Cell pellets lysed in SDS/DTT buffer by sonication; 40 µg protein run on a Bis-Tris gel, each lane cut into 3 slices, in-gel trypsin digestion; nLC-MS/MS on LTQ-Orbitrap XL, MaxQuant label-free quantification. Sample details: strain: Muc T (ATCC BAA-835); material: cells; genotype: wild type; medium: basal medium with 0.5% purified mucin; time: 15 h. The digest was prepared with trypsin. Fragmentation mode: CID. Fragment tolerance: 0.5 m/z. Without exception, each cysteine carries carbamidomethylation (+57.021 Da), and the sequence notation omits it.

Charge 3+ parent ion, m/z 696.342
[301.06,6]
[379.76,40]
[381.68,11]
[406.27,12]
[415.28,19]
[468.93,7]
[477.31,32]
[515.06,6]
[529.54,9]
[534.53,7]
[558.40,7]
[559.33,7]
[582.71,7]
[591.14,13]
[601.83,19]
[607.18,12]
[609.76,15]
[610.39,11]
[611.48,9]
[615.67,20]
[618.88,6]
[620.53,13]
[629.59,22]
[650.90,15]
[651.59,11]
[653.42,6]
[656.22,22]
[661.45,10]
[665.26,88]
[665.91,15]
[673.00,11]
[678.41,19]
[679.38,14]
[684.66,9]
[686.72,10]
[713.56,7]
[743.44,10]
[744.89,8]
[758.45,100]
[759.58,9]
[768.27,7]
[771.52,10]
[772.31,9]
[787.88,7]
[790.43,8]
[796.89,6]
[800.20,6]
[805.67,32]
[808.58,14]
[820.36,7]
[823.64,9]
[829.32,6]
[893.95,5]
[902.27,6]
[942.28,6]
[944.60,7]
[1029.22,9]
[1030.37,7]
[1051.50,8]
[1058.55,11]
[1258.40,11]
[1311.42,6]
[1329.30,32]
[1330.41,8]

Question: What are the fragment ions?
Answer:
ion	m/z
y3+	406.27
y4+	477.31
y6+	661.45
y8++	415.28
y9+	944.60
y10+	1058.55
y15++	743.44
y18++	893.95
b3+	301.06
b17++	805.67
b17-H2O++	796.89
b8++ or y7++	379.76
y13++ or b14++	665.26
y7+ or b8+	758.45

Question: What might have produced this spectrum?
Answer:
  GDKVAMVGDGVNDAPALACAR	99%

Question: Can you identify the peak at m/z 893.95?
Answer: The ion observed at m/z 893.95 is y18++. It represents the last 18 residues (VAMVGDGVNDAPALACAR), charge 2+.

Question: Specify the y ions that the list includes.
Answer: y3, y4, y6, y8, y9, y10, y15 and y18.

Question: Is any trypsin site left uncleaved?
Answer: 1 left uncut: after K3.

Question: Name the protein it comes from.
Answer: Heavy metal translocating P-type ATPase (Amuc_0876, B2UQH4), residues 623 to 643.